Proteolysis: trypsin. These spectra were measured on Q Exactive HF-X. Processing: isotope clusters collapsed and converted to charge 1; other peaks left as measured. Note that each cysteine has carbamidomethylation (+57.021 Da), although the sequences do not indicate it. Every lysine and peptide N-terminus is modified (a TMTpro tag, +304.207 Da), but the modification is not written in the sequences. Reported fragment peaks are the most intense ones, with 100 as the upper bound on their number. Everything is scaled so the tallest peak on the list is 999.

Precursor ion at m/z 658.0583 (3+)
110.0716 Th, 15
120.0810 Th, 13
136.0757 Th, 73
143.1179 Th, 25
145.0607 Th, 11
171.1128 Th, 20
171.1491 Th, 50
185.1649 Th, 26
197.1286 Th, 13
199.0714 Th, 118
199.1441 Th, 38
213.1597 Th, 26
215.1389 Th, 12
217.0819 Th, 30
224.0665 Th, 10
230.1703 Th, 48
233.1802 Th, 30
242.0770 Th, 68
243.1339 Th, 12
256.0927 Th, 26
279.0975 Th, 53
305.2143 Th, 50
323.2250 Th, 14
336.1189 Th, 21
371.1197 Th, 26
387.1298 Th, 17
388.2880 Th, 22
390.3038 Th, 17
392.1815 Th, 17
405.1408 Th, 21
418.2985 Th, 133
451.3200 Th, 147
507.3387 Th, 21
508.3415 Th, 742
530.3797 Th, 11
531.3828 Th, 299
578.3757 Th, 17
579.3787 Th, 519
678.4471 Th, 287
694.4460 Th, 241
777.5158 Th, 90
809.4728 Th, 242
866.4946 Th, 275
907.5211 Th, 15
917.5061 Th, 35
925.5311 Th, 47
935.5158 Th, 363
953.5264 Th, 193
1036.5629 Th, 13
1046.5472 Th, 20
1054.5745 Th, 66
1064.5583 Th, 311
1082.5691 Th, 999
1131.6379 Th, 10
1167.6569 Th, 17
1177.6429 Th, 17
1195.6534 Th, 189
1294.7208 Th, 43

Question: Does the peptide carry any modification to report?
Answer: No, none to report.

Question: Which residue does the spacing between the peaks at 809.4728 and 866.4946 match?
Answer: The spacing comes out at 57.0218. That corresponds to glycine (G), residue mass 57.0215.

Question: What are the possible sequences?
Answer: LLYDGSEIVVAGK
Chance of being right: 0.99
Could also be: nothing close

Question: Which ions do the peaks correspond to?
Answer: 136.08 = immonium Y; 143.12 = internal VA-CO; 145.06 = internal GS; 171.11 = internal VA; 171.15 = internal VV-CO; 185.16 = internal IV-CO; 199.07 = internal SE-H2O; 199.14 = internal VV; 213.16 = internal IV; 215.14 = internal EI-CO; 217.08 = internal SE; 243.13 = internal EI; 279.10 = internal YD; 305.21 = tag ion; 336.12 = internal YDG; 390.30 = a1; 392.18 = internal LYD; 418.30 = b1; 451.32 = y1; 508.34 = y2; 531.38 = b2; 579.38 = y3; 678.45 = y4; 694.45 = b3; 777.52 = y5; 809.47 = b4; 866.49 = b5; 925.53 = a6; 935.52 = b6-H2O; 953.53 = b6; 1054.57 = a7; 1064.56 = b7-H2O; 1082.57 = b7; 1167.66 = a8; 1177.64 = b8-H2O; 1195.65 = b8; 1294.72 = b9

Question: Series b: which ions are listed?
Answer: b1, b2, b3, b4, b5, b6, b7, b8 and b9.